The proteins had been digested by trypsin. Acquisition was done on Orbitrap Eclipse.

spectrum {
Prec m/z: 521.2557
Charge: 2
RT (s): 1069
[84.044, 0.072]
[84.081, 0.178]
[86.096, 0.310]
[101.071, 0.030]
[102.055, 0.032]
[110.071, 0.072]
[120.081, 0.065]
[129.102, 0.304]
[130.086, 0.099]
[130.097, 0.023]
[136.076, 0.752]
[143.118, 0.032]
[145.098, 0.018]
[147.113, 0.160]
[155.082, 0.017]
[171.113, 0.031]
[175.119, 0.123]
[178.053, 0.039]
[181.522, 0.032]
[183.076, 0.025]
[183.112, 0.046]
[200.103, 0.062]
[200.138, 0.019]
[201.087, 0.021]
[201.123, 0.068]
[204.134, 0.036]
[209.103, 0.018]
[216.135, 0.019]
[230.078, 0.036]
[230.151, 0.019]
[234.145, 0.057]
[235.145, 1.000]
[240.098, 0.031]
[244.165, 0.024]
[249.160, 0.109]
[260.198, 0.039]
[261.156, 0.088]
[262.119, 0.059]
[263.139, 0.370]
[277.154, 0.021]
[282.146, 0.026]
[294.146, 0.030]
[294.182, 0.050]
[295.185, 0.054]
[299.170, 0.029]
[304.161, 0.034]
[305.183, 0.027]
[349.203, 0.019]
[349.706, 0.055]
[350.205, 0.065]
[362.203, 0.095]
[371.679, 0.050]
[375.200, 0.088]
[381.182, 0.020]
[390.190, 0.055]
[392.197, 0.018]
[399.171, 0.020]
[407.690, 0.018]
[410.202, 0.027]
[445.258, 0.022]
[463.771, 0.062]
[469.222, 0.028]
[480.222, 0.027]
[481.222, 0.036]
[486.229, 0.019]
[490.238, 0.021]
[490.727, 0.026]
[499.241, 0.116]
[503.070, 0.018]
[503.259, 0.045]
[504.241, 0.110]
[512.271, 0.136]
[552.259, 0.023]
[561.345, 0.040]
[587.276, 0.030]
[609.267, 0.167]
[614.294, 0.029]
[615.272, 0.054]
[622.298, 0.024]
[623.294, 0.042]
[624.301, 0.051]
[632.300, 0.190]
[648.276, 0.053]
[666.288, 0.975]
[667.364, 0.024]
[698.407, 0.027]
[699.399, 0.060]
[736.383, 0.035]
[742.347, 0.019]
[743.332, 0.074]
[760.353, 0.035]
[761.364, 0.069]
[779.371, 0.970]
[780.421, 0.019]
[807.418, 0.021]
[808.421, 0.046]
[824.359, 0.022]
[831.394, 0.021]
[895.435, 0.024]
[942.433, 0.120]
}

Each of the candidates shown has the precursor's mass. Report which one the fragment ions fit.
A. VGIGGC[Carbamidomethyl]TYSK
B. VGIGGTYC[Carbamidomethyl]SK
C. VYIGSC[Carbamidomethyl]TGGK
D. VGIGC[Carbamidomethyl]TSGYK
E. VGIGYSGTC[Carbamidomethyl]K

C

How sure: confident, 99%
Peak assignments:
| m/z | ion |
|---|---|
| 84.081 | imm. K-NH3 |
| 86.096 | imm. L/I |
| 129.102 | y1-H2O |
| 130.086 | y1-NH3 |
| 136.076 | imm. Y |
| 143.118 | internal-IG-CO |
| 147.113 | y1 |
| 171.113 | internal-IG |
| 204.134 | y2 |
| 235.145 | a2 |
| 249.160 | internal-YI-CO |
| 261.156 | y3 |
| 263.139 | b2 |
| 277.154 | internal-YI |
| 362.203 | y4 |
| 381.182 | y8-H2O++ |
| 390.190 | y8++ |
| 609.267 | y6 |
| 648.276 | y7-H2O |
| 666.288 | y7 |
| 761.364 | y8-H2O |
| 779.371 | y8 |
| 942.433 | y9 |